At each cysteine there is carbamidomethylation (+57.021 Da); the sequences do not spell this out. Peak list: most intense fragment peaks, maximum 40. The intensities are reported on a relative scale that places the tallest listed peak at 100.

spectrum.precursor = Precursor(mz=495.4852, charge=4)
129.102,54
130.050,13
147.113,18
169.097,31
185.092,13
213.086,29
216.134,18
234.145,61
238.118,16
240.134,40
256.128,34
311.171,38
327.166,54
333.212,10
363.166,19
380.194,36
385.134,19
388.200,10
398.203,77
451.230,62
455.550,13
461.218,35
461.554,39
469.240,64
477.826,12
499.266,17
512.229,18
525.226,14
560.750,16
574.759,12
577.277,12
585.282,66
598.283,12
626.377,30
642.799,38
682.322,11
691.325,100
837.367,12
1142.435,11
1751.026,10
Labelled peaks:
- y1 +K, 147.113
- y2 +S, 234.145
- y3 +V, 333.212
- y5 +RH, 626.377
- y8^2 +QQD, 499.266
- y10^2 +GD, 585.282
- y11^2 +D, 642.799
- y12^2 +P, 691.325
- y12^3, 461.218
- b2 +SP, 185.092
- b3 +A, 256.128
- b4 +A, 327.166
- b5 +A, 398.203
- b6 +A, 469.240
- b7 +E, 598.283
- y1-H2O, 129.102
- y2-H2O, 216.134
- y12-H2O^2, 682.322
- b3-H2O, 238.118
- b5-H2O, 380.194
- b6-H2O, 451.230
- internal-PA, 169.097
- internal-PD, 213.086
- internal-PAA, 240.134
- internal-PAAA, 311.171
- internal-PDGD, 385.134
- y12^3 isotope, 461.554
Likeliest peptide: SPAAAAEPDGDQQDRHVSK
ID confidence: 0.95
Runners-up: none found
Modifications: none; Elemental formula: C80H127N27O32; Calculated mass: 1977.9140 Da; Precursor mass error: -1.2 ppm; Share of listed intensity explained: 86%; Species: Homo sapiens

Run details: Source species: Homo sapiens. The protein sample was treated with trypsin for digestion. How were the ions fragmented? By HCD.